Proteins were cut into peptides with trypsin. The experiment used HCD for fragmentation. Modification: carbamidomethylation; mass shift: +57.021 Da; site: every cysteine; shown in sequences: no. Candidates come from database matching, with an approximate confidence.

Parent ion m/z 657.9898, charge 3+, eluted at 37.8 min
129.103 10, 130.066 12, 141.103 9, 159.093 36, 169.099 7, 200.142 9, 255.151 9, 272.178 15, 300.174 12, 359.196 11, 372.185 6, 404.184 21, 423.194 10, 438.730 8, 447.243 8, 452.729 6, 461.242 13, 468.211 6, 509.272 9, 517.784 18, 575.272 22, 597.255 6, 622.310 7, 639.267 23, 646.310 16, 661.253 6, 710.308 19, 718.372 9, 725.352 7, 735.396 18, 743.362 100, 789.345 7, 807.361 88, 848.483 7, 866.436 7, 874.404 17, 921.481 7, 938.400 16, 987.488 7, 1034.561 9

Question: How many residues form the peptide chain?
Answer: Its length is 16 residues.

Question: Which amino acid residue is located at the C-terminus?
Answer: Lysine, i.e. K.

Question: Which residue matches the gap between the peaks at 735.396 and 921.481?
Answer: Taking the difference yields 186.085, in agreement with tryptophan (W), residue mass 186.079.

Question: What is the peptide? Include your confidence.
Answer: KNHQNIWLMPASEM[Oxidation]EK, probability 0.99

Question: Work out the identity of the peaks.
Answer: 129.10: y1-H2O+, 141.10: internal PA-CO, 159.09: imm W, 169.10: internal PA, 272.18: internal IW-CO, 300.17: internal IW, 359.20: b6-H2O++, 372.19: y7-CH4SO++, 404.18: y7++, 423.19: y3+, 452.73: b7-NH3++, 461.24: b7++, 509.27: b8-NH3++, 517.78: b8++, 575.27: y5-CH4SO+, 622.31: b5+, 639.27: y5+, 646.31: y6-CH4SO+, 661.25: internal PASEM[Oxidation]E, 710.31: y6+, 718.37: b6-NH3+, 735.40: b6+, 743.36: y7-CH4SO+, 789.35: y7-H2O+, 807.36: y7+, 874.40: y8-CH4SO+, 921.48: b7+, 938.40: y8+, 987.49: y9-CH4SO+, 1034.56: b8+

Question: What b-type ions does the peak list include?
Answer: b5, b6, b7 and b8.

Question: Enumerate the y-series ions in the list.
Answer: y3, y5, y6, y7 and y8.

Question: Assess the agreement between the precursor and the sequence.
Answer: The calculated m/z comes out at 657.9854, for an error of +6.7 ppm.